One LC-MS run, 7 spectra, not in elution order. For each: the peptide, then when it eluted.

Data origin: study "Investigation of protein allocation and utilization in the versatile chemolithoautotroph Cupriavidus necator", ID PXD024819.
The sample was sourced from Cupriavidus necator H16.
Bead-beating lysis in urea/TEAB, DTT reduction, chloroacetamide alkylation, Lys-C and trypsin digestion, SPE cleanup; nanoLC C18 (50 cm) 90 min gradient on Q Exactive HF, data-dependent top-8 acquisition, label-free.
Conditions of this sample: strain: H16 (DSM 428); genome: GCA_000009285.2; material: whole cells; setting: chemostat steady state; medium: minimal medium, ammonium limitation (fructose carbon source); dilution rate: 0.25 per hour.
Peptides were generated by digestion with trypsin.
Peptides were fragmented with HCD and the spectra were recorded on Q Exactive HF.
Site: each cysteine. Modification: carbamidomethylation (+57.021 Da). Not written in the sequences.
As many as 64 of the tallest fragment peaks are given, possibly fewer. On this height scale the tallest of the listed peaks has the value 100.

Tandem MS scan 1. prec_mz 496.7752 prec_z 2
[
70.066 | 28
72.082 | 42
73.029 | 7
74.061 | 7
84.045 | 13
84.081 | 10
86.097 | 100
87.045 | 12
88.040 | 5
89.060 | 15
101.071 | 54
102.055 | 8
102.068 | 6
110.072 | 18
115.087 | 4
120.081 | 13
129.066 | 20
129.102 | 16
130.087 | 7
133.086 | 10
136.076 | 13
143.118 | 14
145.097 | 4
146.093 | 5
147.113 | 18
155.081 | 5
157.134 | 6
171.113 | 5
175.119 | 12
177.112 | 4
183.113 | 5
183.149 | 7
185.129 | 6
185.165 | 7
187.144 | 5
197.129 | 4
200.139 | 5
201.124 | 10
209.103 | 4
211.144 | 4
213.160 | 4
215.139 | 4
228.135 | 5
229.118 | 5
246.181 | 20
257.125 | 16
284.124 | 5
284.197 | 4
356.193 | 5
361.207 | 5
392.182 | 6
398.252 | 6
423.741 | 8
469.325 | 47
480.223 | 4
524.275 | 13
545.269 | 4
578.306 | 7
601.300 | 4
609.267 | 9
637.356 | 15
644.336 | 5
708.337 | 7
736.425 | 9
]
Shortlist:
* GAQVIYDVK - 99%
Peak annotations: 86.097 [L/I immonium] | 101.071 [a(2)] | 72.082 [V immonium] | 129.066 [b(2)] | 246.181 [y(2)] | 147.113 [y(1)] | 257.125 [b(3)] | 129.102 [y(1)-H2O] | 637.356 [y(5)] | 136.076 [Y immonium] | 84.045 [Q-NH3 immonium] | 524.275 [y(4)] | 84.081 [K-NH3 immonium] | 736.425 [y(6)] | 423.741 [y(7)-H2O++] | 130.087 [y(1)-NH3] | 185.165 [internal VI-CO] | 392.182 [internal IYD] | 228.135 [internal QV] | 88.040 [D immonium] | 361.207 [y(3)] | 200.139 [internal QV-CO] | 356.193 [b(4)] | 213.160 [internal VI]
RT (min): 29.4

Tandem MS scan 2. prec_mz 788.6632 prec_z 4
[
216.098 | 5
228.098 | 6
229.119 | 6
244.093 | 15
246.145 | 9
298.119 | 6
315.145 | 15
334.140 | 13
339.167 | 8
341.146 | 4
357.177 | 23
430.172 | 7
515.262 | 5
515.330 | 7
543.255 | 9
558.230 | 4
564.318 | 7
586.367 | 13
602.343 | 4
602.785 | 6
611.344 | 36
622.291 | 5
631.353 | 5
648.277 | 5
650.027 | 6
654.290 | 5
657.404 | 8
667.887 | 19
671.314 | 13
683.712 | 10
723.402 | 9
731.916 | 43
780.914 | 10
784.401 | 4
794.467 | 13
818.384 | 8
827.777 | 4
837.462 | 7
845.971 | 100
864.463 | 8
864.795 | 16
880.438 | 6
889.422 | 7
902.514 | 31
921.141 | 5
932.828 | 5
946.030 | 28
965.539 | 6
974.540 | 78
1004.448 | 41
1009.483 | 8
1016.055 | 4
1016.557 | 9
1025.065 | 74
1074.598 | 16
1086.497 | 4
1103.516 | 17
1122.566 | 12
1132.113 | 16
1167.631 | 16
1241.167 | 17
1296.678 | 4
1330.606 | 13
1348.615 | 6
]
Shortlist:
* LN(deam)QWQFADVTGSLIDQLGVRDHAAGVALR - 95%
Peak annotations: 845.971 [y(16)++] | 974.540 [y(19)++] | 1025.065 [y(20)++] | 731.916 [y(14)++] | 1004.448 [b(8)] | 611.344 [y(12)++] | 902.514 [y(17)++] | 946.030 [y(18)++] | 357.177 [b(3)] | 667.887 [y(13)++] | 1241.167 [y(24)++] | 1103.516 [b(9)] | 1074.598 [y(21)++] | 1167.631 [y(23)++] | 1132.113 [y(22)++] | 244.093 [internal N(deam)Q] | 315.145 [internal QW] | 586.367 [y(6)] | 334.140 [internal FAD] | 1330.606 [b(12)-H2O] | 671.314 [b(5)] | 794.467 [y(8)] | 683.712 [y(20)+++] | 780.914 [y(15)-NH3++] | 723.402 [y(14)-NH3++] | 543.255 [b(4)] | 1016.557 [y(20)-NH3++] | 339.167 [b(3)-H2O] | 818.384 [b(6)] | 657.404 [y(7)] | 515.330 [y(5)] | 889.422 [b(7)] | 430.172 [internal N(deam)QW] | 564.318 [y(16)+++] | 837.462 [y(16)-NH3++] | 1348.615 [b(12)] | 965.539 [y(19)-H2O++] | 650.027 [y(19)+++] | 229.119 [b(2)] | 515.262 [a(4)] | 216.098 [internal N(deam)Q-CO] | 654.290 [b(5)-NH3] | 1016.055 [y(20)-H2O++] | 827.777 [y(24)+++] | 602.343 [y(12)-H2O++] | 558.230 [internal N(deam)QWQ] | 1296.678 [y(25)-NH3++] | 784.401 [precursor-NH3++++] | 1086.497 [b(9)-NH3]
RT (min): 62.0

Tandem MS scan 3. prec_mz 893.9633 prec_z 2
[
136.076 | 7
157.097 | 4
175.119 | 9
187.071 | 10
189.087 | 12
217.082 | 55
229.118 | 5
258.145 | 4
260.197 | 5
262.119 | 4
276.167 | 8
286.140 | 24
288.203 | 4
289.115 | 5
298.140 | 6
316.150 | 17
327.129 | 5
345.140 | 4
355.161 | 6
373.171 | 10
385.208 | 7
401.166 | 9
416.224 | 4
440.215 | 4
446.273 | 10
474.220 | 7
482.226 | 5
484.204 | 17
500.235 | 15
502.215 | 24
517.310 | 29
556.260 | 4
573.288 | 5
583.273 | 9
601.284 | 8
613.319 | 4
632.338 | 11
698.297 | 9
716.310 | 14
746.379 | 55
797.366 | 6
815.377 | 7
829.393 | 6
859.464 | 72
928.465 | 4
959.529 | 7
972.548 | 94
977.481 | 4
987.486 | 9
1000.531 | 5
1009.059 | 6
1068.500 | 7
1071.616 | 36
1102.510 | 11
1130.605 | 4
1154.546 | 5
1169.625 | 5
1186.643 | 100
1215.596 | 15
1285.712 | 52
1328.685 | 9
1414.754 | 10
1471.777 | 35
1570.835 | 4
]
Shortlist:
* SEVGEVDVLINN(deam)AGITR - 98%
Peak annotations: 1186.643 [y(11)] | 972.548 [y(9)] | 859.464 [y(8)] | 746.379 [y(7)] | 217.082 [b(2)] | 1285.712 [y(12)] | 1071.616 [y(10)] | 1471.777 [y(14)] | 517.310 [y(5)] | 502.215 [b(5)] | 286.140 [internal EVG] | 316.150 [b(3)] | 484.204 [b(5)-H2O] | 716.310 [b(7)] | 189.087 [a(2)] | 632.338 [y(6)] | 373.171 [b(4)] | 1414.754 [y(13)] | 187.071 [internal GE] | 446.273 [y(4)] | 698.297 [b(7)-H2O] | 401.166 [internal GEVD] | 175.119 [y(1)] | 583.273 [b(6)-H2O] | 276.167 [y(2)] | 601.284 [b(6)] | 815.377 [b(8)] | 474.220 [a(5)] | 385.208 [internal VGEV] | 298.140 [b(3)-H2O] | 797.366 [b(8)-H2O] | 355.161 [b(4)-H2O] | 573.288 [a(6)] | 1169.625 [y(11)-NH3] | 229.118 [internal EV] | 928.465 [b(9)] | 157.097 [internal VG] | 1570.835 [y(15)]
RT (min): 53.6

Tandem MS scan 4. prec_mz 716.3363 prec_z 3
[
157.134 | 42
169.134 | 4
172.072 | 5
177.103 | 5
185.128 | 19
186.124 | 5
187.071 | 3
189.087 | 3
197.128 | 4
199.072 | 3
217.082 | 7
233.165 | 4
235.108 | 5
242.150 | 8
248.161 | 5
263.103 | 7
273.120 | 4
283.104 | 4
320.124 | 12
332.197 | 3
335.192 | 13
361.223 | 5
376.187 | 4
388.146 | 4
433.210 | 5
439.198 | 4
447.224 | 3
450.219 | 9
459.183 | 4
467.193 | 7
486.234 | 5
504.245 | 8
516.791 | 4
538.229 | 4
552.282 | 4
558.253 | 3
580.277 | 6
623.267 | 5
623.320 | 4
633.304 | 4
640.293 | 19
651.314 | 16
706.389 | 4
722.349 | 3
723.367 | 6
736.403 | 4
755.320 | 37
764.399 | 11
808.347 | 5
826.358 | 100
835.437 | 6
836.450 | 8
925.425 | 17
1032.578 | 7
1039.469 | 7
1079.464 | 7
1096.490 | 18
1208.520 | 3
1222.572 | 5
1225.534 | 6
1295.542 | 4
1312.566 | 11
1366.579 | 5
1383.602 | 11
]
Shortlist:
* ALGFDFIASEGNVADW(kyn)DSTK - 90%
Peak annotations: 826.358 [y(7)] | 157.134 [a(2)] | 755.320 [y(6)] | 185.128 [b(2)] | 640.293 [y(5)] | 1096.490 [y(10)] | 925.425 [y(8)] | 651.314 [b(6)] | 335.192 [y(3)] | 320.124 [internal GFD] | 764.399 [b(7)] | 1383.602 [y(13)] | 1312.566 [y(12)] | 450.219 [y(4)] | 242.150 [b(3)] | 504.245 [b(5)] | 1079.464 [y(10)-NH3] | 467.193 [internal GFDF] | 1039.469 [y(9)] | 217.082 [internal SE] | 263.103 [internal FD] | 835.437 [b(8)] | 1225.534 [y(11)] | 1222.572 [b(12)] | 433.210 [internal LGFD] | 1366.579 [y(13)-NH3] | 486.234 [b(5)-H2O] | 808.347 [y(7)-H2O] | 623.267 [y(5)-NH3] | 248.161 [y(2)] | 172.072 [internal GN] | 235.108 [internal FD-CO] | 1295.542 [y(12)-NH3] | 388.146 [internal SEGN] | 623.320 [a(6)] | 736.403 [a(7)] | 376.187 [internal DFI] | 633.304 [b(6)-H2O] | 332.197 [internal FIA] | 199.072 [internal SE-H2O] | 187.071 [internal EG] | 189.087 [internal ST] | 447.224 [internal DFIA]
RT (min): 59.8

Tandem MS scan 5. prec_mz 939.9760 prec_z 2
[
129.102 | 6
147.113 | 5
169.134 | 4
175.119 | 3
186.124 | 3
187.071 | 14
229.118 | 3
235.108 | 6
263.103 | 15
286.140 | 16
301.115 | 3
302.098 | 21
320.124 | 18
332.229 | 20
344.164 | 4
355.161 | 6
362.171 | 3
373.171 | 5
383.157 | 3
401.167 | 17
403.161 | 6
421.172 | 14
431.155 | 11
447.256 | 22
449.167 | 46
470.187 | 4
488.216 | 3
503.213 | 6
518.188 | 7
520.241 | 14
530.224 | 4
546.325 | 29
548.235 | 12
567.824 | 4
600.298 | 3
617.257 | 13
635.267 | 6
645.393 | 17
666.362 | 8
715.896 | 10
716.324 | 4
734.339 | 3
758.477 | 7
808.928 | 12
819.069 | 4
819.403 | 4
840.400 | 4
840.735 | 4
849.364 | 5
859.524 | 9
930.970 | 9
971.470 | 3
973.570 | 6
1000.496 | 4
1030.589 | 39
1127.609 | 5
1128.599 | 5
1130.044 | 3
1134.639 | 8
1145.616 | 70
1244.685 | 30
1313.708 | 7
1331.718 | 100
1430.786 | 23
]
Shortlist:
* FDGEVSVDGNTLVVN(deam)GKK - 99%
Peak annotations: 1331.718 [y(13)] | 1145.616 [y(11)] | 449.167 [b(4)] | 1030.589 [y(10)] | 1244.685 [y(12)] | 546.325 [y(5)] | 1430.786 [y(14)] | 447.256 [y(4)] | 302.098 [internal DGE] | 332.229 [y(3)] | 320.124 [b(3)] | 401.167 [internal DGEV] | 645.393 [y(6)] | 286.140 [internal GEV] | 263.103 [b(2)] | 421.172 [a(4)] | 520.241 [a(5)] | 187.071 [internal GE] | 617.257 [b(6)-H2O] | 548.235 [b(5)] | 808.928 [y(16)++] | 431.155 [b(4)-H2O] | 715.896 [y(14)++] | 859.524 [y(8)] | 930.970 [precursor-H2O++] | 666.362 [y(13)++] | 1313.708 [y(13)-H2O] | 758.477 [y(7)] | 635.267 [b(6)] | 129.102 [y(1)-H2O] | 973.570 [y(9)] | 235.108 [a(2)] | 1128.599 [y(11)-NH3] | 147.113 [y(1)] | 1127.609 [y(11)-H2O] | 373.171 [internal GEVS] | 849.364 [b(8)] | 530.224 [b(5)-H2O] | 716.324 [b(7)-H2O] | 186.124 [internal GK] | 229.118 [internal EV] | 734.339 [b(7)]
RT (min): 36.8

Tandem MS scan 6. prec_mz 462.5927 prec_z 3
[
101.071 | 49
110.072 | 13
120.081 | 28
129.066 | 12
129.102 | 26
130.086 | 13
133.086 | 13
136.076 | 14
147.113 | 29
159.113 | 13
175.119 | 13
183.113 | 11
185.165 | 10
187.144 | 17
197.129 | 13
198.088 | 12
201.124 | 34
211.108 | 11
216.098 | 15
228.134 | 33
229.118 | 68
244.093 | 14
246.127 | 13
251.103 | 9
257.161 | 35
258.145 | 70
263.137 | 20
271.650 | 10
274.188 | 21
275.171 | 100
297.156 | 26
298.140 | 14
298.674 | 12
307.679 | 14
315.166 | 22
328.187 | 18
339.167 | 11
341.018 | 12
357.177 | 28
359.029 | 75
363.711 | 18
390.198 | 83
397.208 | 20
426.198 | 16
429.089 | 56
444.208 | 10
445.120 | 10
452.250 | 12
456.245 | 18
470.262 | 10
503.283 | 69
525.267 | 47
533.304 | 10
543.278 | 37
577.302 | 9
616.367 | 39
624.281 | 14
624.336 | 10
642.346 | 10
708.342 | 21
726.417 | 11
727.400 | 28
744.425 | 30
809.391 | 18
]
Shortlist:
* VEVQSVQILN(deam)QK - 99%
Peak annotations: 275.171 [y(2)] | 390.198 [y(3)] | 258.145 [y(2)-NH3] | 503.283 [y(4)] | 229.118 [b(2)] | 101.071 [Q immonium] | 525.267 [b(5)-H2O] | 616.367 [y(5)] | 543.278 [b(5)] | 257.161 [y(2)-H2O] | 201.124 [a(2)] | 228.134 [internal VQ] | 744.425 [y(6)] | 147.113 [y(1)] | 357.177 [internal EVQ] | 727.400 [y(6)-NH3] | 129.102 [y(1)-H2O] | 297.156 [internal VQS-H2O] | 315.166 [internal VQS] | 328.187 [b(3)] | 456.245 [b(4)] | 216.098 [internal QS] | 244.093 [internal N(deam)Q] | 130.086 [y(1)-NH3] | 198.088 [internal QS-H2O] | 211.108 [b(2)-H2O] | 339.167 [internal EVQ-H2O] | 470.262 [internal QILN(deam)] | 444.208 [internal EVQS] | 642.346 [b(6)] | 624.336 [b(6)-H2O]
RT (min): 37.2

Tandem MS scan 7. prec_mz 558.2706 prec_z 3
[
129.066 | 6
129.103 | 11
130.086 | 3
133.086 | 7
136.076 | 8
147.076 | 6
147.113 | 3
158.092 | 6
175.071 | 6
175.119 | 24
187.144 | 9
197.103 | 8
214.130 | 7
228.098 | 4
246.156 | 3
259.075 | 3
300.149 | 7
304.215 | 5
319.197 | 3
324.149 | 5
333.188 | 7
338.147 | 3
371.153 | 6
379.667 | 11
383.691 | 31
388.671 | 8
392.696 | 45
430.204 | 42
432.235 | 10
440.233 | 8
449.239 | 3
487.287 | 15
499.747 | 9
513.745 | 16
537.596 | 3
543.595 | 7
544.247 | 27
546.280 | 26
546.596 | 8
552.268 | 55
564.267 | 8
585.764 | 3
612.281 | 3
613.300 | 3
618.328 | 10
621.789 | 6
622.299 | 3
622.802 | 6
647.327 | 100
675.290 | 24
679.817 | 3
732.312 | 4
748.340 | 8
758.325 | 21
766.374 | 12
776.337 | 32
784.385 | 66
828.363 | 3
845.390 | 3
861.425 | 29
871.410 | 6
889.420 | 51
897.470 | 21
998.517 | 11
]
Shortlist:
* GRTN(deam)NMTLHTNWAR - 90%
* GRTNN(deam)MTLHTNWAR - 5%
Peak annotations, taking the likeliest candidate: 647.327 [y(5)] | 784.385 [y(6)] | 552.268 [precursor-H2O+++] | 889.420 [b(8)] | 392.696 [y(6)++] | 430.204 [b(4)] | 776.337 [b(7)] | 383.691 [y(6)-H2O++] | 861.425 [a(8)] | 544.247 [b(5)] | 546.280 [y(4)] | 175.119 [y(1)] | 675.290 [b(6)] | 758.325 [b(7)-H2O] | 897.470 [y(7)] | 513.745 [b(9)++] | 766.374 [y(6)-H2O] | 998.517 [y(8)] | 379.667 [b(7)-H2O++] | 432.235 [y(3)] | 748.340 [a(7)] | 197.103 [b(2)-NH3] | 440.233 [y(7)-H2O++] | 564.267 [b(10)++] | 388.671 [b(7)++] | 214.130 [b(2)] | 871.410 [b(8)-H2O] | 158.092 [b(3)++] | 449.239 [y(7)++] | 338.147 [b(6)++] | 612.281 [b(11)-H2O++] | 622.299 [y(10)++] | 246.156 [y(2)] | 679.817 [y(11)++] | 613.300 [y(10)-H2O++]
RT (min): 25.8